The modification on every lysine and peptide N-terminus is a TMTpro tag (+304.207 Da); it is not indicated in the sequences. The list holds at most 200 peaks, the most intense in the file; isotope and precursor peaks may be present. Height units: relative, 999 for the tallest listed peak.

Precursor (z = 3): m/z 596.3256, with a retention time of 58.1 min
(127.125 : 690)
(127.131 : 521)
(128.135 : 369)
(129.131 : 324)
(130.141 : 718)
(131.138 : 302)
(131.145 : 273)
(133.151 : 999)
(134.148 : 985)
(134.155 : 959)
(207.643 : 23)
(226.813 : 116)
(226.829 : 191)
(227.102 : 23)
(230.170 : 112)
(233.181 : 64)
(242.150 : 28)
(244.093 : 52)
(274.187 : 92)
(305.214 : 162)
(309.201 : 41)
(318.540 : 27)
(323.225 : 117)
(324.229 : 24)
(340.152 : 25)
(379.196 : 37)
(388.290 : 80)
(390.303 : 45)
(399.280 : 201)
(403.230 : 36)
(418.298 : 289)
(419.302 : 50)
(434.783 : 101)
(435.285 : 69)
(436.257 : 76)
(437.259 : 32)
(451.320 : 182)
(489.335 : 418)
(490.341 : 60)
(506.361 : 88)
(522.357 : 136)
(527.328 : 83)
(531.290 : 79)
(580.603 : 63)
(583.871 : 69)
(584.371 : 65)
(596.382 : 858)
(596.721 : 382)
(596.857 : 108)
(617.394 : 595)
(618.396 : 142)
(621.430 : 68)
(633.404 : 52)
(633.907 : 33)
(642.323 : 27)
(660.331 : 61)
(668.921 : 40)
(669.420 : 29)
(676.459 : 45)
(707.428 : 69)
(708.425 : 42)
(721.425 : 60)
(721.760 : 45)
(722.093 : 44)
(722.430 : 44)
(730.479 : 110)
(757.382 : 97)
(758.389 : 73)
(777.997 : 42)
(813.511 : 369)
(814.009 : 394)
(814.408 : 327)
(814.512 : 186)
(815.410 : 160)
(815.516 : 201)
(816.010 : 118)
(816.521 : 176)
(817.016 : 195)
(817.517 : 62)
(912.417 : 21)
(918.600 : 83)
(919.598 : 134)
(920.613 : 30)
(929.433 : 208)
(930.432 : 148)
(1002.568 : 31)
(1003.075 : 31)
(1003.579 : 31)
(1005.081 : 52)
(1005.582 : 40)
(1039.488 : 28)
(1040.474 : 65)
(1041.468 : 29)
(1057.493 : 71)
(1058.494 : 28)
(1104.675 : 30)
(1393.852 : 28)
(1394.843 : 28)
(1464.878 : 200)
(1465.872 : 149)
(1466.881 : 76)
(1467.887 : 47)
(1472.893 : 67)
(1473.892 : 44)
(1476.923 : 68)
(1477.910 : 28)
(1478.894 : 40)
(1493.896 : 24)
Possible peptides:
1. LAQLQDGPEQEVR - 99%
Chemical formula: C70[13C]7H128N20[15N]2O26
Calculated monoisotopic mass: 1785.9546 Da
Precursor error: +0.2 ppm
Bond coverage: 11 of 12
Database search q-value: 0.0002
Protein: DNA polymerase III subunit delta' (holB, Q6MP27)
Taxon: Bdellovibrio bacteriovorus
Fragment annotation:
  127.125 reporter ion
  127.131 reporter ion
  128.135 reporter ion
  129.131 reporter ion
  130.141 reporter ion
  131.138 reporter ion
  131.145 reporter ion
  133.151 reporter ion
  134.148 reporter ion
  134.155 reporter ion
  274.187 y2
  305.214 whole tag
  379.196 y6(2+)
  390.303 a1
  403.230 y3
  418.298 b1
  419.302 b1+i
  489.335 b2
  490.341 b2+i
  531.290 y4
  617.394 b3
  618.396 b3+i
  642.323 y5-H2O
  660.331 y5
  730.479 b4
  757.382 y6
  758.389 y6+i
  814.408 y7
  815.410 y7+i
  929.433 y8
  930.432 y8+i
  1039.488 y9-H2O
  1040.474 y9-NH3
  1057.493 y9
  1058.494 y9+i

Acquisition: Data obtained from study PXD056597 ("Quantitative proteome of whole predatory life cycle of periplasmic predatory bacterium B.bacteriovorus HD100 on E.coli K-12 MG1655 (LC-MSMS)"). Sample: Bdellovibrio bacteriovorus HD100. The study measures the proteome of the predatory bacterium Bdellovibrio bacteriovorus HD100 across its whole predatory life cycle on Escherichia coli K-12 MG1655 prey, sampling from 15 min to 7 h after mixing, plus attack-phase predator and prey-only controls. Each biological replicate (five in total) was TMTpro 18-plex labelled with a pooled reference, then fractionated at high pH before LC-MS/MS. The sample: strain: HD100 and K-12 MG1655; material: cell pellet; genotype: wild type; medium: Ca/HEPES buffer. The proteins were cleaved with trypsin. Mass spectrometer: Orbitrap Fusion Lumos.